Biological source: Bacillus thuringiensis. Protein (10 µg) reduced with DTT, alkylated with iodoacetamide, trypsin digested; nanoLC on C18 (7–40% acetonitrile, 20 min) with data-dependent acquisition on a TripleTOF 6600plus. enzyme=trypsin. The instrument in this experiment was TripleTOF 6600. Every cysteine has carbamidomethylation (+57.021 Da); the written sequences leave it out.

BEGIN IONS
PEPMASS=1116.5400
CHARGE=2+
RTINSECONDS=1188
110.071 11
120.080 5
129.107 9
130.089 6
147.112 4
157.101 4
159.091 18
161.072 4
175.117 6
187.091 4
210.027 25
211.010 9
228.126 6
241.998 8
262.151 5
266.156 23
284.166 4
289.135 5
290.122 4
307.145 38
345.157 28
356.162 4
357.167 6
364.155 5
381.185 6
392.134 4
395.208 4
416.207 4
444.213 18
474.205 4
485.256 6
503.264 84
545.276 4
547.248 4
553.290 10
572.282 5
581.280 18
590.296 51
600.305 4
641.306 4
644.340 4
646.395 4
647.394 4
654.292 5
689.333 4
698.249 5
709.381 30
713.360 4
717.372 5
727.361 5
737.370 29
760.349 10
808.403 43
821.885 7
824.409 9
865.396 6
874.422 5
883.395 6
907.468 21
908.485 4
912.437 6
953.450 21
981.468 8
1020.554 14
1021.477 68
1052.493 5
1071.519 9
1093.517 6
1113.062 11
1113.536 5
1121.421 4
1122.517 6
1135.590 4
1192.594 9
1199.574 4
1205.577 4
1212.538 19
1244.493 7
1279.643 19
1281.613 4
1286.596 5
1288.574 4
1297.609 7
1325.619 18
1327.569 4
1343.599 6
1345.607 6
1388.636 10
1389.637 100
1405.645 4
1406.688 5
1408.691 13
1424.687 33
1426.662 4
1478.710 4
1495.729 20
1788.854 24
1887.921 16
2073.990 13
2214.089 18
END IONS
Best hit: SAWVHKDESGDIVAFSPVCK - high
Molecular formula: C99H150N26O31S
Theoretical neutral mass: 2231.0681 Da
Intensity explained: 55%
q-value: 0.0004
Precursor neutral mass: 2231.065 Da
Fragment assignments:
147.112 → y1
307.145 → y2
503.264 → y4
590.296 → y5
737.370 → y6
808.403 → y7
907.468 → y8
1020.554 → y9
1135.590 → y10
1192.594 → y11
1279.643 → y12
1408.691 → y13
1788.854 → y16
1887.921 → y17
2073.990 → y18
345.157 → b3
581.280 → b5
709.381 → b6
824.409 → b7
953.450 → b8
1212.538 → b11
1325.619 → b12
1424.687 → b13
1495.729 → b14
821.885 → b15 2+
865.396 → b16 2+
130.089 → y1-NH3
289.135 → y2-H2O
290.122 → y2-NH3
485.256 → y4-H2O
572.282 → y5-H2O
654.292 → b12-H2O 2+
1406.688 → b13-H2O
1478.710 → b14-NH3
553.290 → a5
110.071 → immonium H
120.080 → immonium F
159.091 → immonium W